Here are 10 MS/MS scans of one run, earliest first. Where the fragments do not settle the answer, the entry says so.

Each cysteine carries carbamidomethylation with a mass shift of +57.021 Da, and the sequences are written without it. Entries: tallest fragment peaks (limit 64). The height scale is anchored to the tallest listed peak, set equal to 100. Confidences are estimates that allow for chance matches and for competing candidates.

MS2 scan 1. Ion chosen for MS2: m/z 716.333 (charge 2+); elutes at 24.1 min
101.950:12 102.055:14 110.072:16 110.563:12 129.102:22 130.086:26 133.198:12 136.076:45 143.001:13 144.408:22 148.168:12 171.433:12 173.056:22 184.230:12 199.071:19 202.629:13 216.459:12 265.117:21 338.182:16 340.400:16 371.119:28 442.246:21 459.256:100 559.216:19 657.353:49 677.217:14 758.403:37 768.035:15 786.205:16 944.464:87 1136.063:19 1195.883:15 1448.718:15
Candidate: GDESVGETPTPGASK 0.90
What each peak is:
m/z 459.256: y5
m/z 944.464: y10
m/z 657.353: y7
m/z 758.403: y8
m/z 371.119: b4-H2O
m/z 130.086: y1-NH3
m/z 173.056: b2
m/z 129.102: y1-H2O
m/z 102.055: Imm-E

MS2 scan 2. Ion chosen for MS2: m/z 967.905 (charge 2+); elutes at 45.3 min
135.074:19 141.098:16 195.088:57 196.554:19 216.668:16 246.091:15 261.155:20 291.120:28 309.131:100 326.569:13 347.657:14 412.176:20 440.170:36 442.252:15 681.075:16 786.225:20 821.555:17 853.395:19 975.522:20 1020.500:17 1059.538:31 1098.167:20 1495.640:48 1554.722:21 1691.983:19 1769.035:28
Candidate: GHNMPSDEDVSTCMINK 0.90
What each peak is:
m/z 309.131: b3
m/z 195.088: b2
m/z 1495.640: y13
m/z 440.170: b4
m/z 291.120: b3-H2O
m/z 412.176: a4
m/z 261.155: y2
m/z 853.395: y7
m/z 246.091: int. NM

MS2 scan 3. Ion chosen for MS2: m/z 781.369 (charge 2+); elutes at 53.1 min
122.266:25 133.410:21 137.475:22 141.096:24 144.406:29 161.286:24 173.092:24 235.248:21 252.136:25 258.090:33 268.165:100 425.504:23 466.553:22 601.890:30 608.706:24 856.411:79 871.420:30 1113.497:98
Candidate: ATLYPCPETPQER 0.90
What each peak is:
m/z 268.165: b3-H2O
m/z 1113.497: y9
m/z 856.411: y7
m/z 258.090: int. PC
m/z 173.092: b2

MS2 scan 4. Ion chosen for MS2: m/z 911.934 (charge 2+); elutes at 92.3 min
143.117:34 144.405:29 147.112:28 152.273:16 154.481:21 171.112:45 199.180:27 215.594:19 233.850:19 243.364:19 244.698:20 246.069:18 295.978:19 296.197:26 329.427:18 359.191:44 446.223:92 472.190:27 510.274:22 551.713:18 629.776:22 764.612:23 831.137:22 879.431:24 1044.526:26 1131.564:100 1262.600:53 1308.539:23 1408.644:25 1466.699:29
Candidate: VAADGFMSSNGINISPDK 0.90
What each peak is:
m/z 1131.564: y11
m/z 446.223: y4
m/z 1262.600: y12
m/z 171.112: b2
m/z 359.191: y3
m/z 143.117: a2
m/z 1466.699: y14
m/z 147.112: y1
m/z 1044.526: y10

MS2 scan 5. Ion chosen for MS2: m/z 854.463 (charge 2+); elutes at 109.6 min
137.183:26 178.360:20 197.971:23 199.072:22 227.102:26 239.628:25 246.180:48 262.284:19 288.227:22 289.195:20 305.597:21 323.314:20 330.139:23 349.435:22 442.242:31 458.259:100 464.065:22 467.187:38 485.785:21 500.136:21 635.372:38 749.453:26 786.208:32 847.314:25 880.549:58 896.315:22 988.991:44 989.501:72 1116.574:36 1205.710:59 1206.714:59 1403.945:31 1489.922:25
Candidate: SADGATPEVPIVIPDVK 0.90
What each peak is:
m/z 458.259: y4
m/z 1206.714: y11 isotope
m/z 1205.710: y11
m/z 880.549: y8
m/z 246.180: y2
m/z 635.372: int. PEVPIV

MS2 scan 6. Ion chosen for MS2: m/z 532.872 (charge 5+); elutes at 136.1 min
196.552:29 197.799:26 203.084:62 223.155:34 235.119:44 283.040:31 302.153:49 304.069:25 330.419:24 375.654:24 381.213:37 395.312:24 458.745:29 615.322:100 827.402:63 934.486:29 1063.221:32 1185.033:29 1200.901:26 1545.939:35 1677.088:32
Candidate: MAVFPYIAVHIDPEIHPDPHSFK 0.60 or another sequence or form 0.40
What each peak is:
m/z 615.322: y5
m/z 827.402: y7
m/z 203.084: b2
m/z 302.153: b3
m/z 381.213: y3

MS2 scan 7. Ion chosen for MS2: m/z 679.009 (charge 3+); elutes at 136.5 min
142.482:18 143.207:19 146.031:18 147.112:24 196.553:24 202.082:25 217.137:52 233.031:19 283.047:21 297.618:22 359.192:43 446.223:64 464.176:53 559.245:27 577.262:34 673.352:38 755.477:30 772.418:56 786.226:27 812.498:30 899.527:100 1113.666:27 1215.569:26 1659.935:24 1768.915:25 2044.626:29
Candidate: NSFDIIISNCVVNLSPDK 0.90
What each peak is:
m/z 446.223: y4
m/z 772.418: y7
m/z 464.176: b4
m/z 359.192: y3
m/z 673.352: y6
m/z 577.262: b5
m/z 559.245: b5-H2O
m/z 1215.569: y11-NH3
m/z 202.082: b2
m/z 147.112: y1

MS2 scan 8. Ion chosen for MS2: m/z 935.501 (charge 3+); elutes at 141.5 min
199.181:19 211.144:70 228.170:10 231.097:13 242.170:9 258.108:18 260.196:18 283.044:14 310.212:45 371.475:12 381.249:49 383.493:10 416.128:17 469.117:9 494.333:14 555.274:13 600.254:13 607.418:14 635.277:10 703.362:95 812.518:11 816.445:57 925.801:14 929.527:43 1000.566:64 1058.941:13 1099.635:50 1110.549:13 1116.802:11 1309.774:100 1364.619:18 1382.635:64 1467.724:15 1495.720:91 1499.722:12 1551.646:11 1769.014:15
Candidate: LLSQLQHCEESGIPLVAILGEQELK 0.90
What each peak is:
m/z 1309.774: y12
m/z 703.362: y6
m/z 1495.720: b13
m/z 211.144: int. IP
m/z 1000.566: y9
m/z 1382.635: b12
m/z 816.445: y7
m/z 1099.635: y10
m/z 381.249: int. GIPL
m/z 310.212: int. PLV
m/z 929.527: y8
m/z 199.181: a2
m/z 258.108: int. EQ
m/z 260.196: y2
m/z 1364.619: b12-H2O
m/z 1467.724: a13
m/z 607.418: int. PLVAIL
m/z 494.333: int. PLVAI
m/z 555.274: b9^2+

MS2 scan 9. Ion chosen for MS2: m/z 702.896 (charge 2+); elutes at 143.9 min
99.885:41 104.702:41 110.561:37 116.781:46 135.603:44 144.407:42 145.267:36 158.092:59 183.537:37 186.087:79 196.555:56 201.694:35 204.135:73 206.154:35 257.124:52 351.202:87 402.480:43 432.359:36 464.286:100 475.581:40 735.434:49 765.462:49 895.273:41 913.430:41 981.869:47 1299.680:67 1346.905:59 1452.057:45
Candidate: NAASNVISAIIFGK 0.90
What each peak is:
m/z 464.286: y4
m/z 351.202: y3
m/z 186.087: b2
m/z 204.135: y2
m/z 158.092: a2
m/z 257.124: b3
m/z 735.434: y7

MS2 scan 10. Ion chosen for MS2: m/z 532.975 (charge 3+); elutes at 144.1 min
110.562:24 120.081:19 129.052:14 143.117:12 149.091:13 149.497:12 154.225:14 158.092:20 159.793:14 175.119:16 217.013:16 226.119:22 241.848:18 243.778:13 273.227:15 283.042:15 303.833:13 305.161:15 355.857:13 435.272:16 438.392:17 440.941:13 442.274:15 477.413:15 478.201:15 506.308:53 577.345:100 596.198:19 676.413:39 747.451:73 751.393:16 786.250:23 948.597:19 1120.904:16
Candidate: VTLPDPGAVAVAAIFR 0.90
What each peak is:
m/z 577.345: y5
m/z 747.451: y7
m/z 506.308: y4
m/z 676.413: y6
m/z 226.119: int. PGA
m/z 158.092: y1-NH3
m/z 120.081: Imm-F
m/z 175.119: y1
m/z 751.393: b8
m/z 435.272: y3
m/z 305.161: y2-NH3

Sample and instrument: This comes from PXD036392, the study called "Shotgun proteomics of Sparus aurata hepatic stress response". Sampled organism(s): Sparus aurata. Recorded for this sample: material: liver; trial: net handling; time: 45 days. Cleavage enzyme: trypsin. The instrument was Q Exactive.